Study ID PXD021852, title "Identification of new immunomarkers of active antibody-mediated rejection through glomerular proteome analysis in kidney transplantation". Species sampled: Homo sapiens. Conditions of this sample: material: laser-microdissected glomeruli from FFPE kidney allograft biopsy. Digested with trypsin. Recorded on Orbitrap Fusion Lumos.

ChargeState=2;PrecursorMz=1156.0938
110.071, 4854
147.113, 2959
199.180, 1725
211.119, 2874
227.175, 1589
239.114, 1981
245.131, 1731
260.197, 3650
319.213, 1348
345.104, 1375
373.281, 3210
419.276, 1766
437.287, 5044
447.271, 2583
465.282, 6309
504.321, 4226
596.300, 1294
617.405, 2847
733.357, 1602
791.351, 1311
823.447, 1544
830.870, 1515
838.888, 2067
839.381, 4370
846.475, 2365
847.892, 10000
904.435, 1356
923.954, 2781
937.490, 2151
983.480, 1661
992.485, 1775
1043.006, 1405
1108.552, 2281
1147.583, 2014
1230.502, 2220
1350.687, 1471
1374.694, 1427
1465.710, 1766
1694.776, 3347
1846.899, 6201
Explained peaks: y1 = 147.113; y2 = 260.197; y3 = 373.281; y4 = 504.321; y5 = 617.405; y7 = 846.475; y12 = 1374.694; y16 = 1846.899; y16²⁺ = 923.954; y17²⁺ = 992.485; y18²⁺ = 1043.006; b2 = 227.175; b4 = 465.282; b7 = 823.447; b8 = 937.490; b10 = 1108.552; b12 = 1350.687; b13 = 1465.710; b13²⁺ = 733.357; b15 = 1694.776; b15²⁺ = 847.892; b16²⁺ = 904.435; y17-H2O²⁺ = 983.480; b4-H2O = 447.271; b15-H2O²⁺ = 838.888; b15-NH3²⁺ = 839.381; a2 = 199.180; a4 = 437.287; prec-NH3²⁺ = 1147.583; internal TH-CO = 211.119; internal TH = 239.114; internal IM = 245.131; internal DND = 345.104; imm(H) = 110.071
Hits:
1) IITHPNFNGNT[Formyl]LDNDIMLIK (0.85)
2) other (0.15)
PTMs: formylation on T11; Calculated mass: 2310.1678 Da; Error: +2.3 ppm; Explained intensity: 91%; Protein match: Trypsin (P00761); Protein positions: 78-97; Species: Sus scrofa; Residues whose order the peaks leave open: P5-F7, G9-N10, T11-L12, N14-D15